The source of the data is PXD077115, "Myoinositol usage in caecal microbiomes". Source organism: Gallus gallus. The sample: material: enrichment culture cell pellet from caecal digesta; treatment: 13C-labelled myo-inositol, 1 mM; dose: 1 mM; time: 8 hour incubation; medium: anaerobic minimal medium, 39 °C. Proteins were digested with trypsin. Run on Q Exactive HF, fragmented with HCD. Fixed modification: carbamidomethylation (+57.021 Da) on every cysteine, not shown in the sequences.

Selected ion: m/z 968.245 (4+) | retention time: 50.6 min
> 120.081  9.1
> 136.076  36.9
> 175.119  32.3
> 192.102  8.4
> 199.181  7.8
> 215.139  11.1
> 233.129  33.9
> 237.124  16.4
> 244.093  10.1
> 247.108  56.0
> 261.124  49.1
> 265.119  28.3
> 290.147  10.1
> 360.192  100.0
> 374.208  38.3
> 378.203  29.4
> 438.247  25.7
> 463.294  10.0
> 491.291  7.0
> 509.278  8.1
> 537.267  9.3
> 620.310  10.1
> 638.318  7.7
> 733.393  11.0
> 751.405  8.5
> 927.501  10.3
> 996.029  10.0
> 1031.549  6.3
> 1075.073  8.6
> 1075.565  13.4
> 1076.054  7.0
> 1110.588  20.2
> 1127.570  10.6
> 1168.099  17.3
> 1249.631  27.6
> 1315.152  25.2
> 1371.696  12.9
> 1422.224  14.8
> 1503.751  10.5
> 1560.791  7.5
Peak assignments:
y1 +R 175.119
y2 +D 290.147
y16^2 927.501
y17^2 +H 996.029
y18^2 +A 1031.549
y19^2 +S 1075.073
y20^2 +A 1110.588
y21^2 +D 1168.099
y22^2 +Y 1249.631
y23^2 +M 1315.152
y24^2 +L 1371.696
y25^2 +T 1422.224
y26^2 +Y 1503.751
b2 +YT 265.119
b3 +L 378.203
b4 +L 491.291
b6 +PY 751.405
b2-18 247.108
b3-18 360.192
b6-18 733.393
a2 237.124
a4 463.294
TL internal 215.139
PY-28 internal 233.129
PY internal 261.124
LPY internal 374.208
PYLYT internal 638.318
immonium F 120.081
immonium Y 136.076
Interpretation: YTLLPYLYTLMYDASAHGSTVVRPLLHEFVEDR
Chance of being right: 99%
Chemical formula: C179H269N43O51S
Theoretical neutral mass: 3868.9498 Da
Intensity explained: 85%
Bonds covered: 17 of 32
Organism: Gallus gallus
Precursor neutral mass: 3868.951 Da
Stretches of unproven order: Y1-T2, P5-Y6, G18-E31